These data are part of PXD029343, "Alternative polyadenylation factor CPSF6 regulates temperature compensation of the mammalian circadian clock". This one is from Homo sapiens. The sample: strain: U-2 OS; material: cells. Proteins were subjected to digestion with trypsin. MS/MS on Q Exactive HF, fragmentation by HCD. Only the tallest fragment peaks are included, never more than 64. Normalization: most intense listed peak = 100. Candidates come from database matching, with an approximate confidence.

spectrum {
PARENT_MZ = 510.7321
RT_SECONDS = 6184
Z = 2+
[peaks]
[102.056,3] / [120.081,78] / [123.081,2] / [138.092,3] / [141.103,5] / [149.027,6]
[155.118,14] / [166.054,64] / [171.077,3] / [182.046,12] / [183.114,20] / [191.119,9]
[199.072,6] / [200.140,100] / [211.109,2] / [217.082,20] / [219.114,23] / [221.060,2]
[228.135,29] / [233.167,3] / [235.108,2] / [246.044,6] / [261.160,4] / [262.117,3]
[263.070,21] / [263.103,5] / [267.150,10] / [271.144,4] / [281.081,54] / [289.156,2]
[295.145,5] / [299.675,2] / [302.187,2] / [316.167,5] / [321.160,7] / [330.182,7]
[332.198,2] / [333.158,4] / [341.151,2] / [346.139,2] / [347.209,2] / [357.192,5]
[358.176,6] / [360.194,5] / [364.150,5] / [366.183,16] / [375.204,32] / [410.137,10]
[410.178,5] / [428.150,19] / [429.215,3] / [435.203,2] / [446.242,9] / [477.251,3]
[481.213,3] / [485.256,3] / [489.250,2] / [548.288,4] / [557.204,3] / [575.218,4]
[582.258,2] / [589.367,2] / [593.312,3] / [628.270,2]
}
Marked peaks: 166.054 y1 | 281.081 y2 | 428.150 y3 | 575.218 y4 | 228.135 b2 | 375.204 b3 | 446.242 b4 | 593.312 b5 | 102.056 y1-CH4SO | 217.082 y2-CH4SO | 263.070 y2-H2O | 364.150 y3-CH4SO | 410.137 y3-H2O | 557.204 y4-H2O | 582.258 y5-CH4SO | 211.109 b2-NH3 | 357.192 b3-H2O | 358.176 b3-NH3 | 429.215 b4-NH3 | 200.140 a2 | 347.209 a3 | 191.119 int. FA-CO | 219.114 int. FA | 233.167 int. LF-CO | 235.108 int. FD-CO | 261.160 int. LF | 263.103 int. FD | 267.150 int. FF-CO | 295.145 int. FF | 332.198 int. LFA | 366.183 int. FAF | 481.213 int. AFFD | 120.081 Imm-F
Best hit: NLFAFFDM[Oxidation]
P(correct): 0.99
Other possibilities: n/a
Chemical formula: C49H65N9O13S | Calculated monoisotopic mass: 1019.4423 Da | Intensity explained: 79% | Backbone bonds with an ion: 6 of 7 | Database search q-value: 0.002 | Termini: one end was not made by the enzyme | Order not shown by the fragments: N1-L2